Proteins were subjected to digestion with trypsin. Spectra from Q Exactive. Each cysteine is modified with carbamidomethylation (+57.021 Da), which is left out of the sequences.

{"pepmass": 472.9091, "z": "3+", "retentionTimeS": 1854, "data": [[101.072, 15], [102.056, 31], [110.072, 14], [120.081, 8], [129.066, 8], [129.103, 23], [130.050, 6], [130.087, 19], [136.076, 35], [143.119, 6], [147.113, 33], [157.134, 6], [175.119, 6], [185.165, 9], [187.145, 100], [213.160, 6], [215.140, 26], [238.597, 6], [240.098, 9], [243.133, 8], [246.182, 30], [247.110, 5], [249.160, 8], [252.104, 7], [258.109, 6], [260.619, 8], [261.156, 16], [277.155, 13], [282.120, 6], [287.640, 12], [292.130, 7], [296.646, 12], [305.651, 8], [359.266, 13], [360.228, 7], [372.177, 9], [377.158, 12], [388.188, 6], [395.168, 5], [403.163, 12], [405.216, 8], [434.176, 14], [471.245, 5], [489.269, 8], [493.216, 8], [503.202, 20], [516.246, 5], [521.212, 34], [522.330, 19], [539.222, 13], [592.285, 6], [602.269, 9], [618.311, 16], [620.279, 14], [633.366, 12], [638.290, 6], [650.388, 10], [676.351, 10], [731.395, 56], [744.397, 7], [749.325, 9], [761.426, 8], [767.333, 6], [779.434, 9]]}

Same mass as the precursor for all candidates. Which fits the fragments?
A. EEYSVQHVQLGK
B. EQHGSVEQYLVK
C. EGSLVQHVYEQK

Best fit: B
In terms of matched b and y ions, the counts are 1 for A, 11 for B and 1 for C.

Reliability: very strong, 99%
Fragment ions: {"101.072": "immonium Q", "102.056": "a1", "110.072": "immonium H", "129.103": "y1-H2O", "130.087": "y1-NH3", "136.076": "immonium Y", "147.113": "y1", "185.165": "internal-LV-CO", "213.160": "internal-LV", "240.098": "b2-H2O", "246.182": "y2", "249.160": "internal-YL-CO", "258.109": "b2", "277.155": "internal-YL", "282.120": "internal-HGS", "292.130": "internal-QY", "359.266": "y3", "377.158": "b3-H2O", "395.168": "b3", "405.216": "internal-QYL", "434.176": "b4-H2O", "521.212": "b5-H2O", "522.330": "y4", "539.222": "b5", "620.279": "b6-H2O", "633.366": "y5-NH3", "638.290": "b6", "650.388": "y5", "749.325": "b7-H2O", "761.426": "y6-H2O", "767.333": "b7", "779.434": "y6"}